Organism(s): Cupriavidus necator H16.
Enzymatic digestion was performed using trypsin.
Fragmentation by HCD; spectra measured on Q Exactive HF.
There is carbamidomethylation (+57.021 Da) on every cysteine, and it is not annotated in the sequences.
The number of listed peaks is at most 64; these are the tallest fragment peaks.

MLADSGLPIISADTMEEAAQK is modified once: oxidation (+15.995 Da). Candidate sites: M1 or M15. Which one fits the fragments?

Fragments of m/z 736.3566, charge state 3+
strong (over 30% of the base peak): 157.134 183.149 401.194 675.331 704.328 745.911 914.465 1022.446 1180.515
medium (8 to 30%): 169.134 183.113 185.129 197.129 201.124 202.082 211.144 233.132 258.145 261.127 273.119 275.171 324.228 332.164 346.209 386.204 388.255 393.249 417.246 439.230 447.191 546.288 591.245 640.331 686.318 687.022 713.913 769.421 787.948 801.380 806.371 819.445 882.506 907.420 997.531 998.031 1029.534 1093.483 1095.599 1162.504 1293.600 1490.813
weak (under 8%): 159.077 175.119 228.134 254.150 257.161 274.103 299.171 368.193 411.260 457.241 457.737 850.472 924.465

Compatible with b_7 at 704.328, y_9 at 1022.446 and y_11 at 1180.515: M1. Not compatible: M15. site: M1 | peptide: M[+15.9949]LADSGLPIISADTMEEAAQK.

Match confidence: confident, 99%
Fragment assignments: 704.33 = b_7; 1180.52 = y_11; 1022.45 = y_9; 914.47 = b_9; 183.15 = internal LP-CO; 675.33 = y_6; 806.37 = y_7; 1093.48 = y_10; 907.42 = y_8; 1293.60 = y_12; 417.25 = y_4; 211.14 = internal LP; 275.17 = y_2; 546.29 = y_5; 686.32 = b_7-H2O; 233.13 = a_2; 346.21 = y_3; 591.25 = b_6; 801.38 = b_8; 261.13 = b_2; 1162.50 = y_11-H2O; 201.12 = internal IS; 332.16 = b_3; 640.33 = b_7-CH4SO; 258.15 = y_2-NH3; 197.13 = b_2-CH4SO; 183.11 = internal IS-H2O; 324.23 = internal LPI; 447.19 = b_4; 850.47 = b_9-CH4SO; 257.16 = y_2-H2O; 274.10 = internal ADS; 159.08 = internal SA; 411.26 = internal PIIS
Likely co-fragmented peptide: AINSAIFPGIQGGPLM[+15.9949]HVIAGK/3 at m/z 736.41, with 185.13 = b_2; 299.17 = b_3; 386.20 = b_4; 388.26 = y_4; 457.24 = b_5; 1095.60 = y_11; 1490.81 = y_15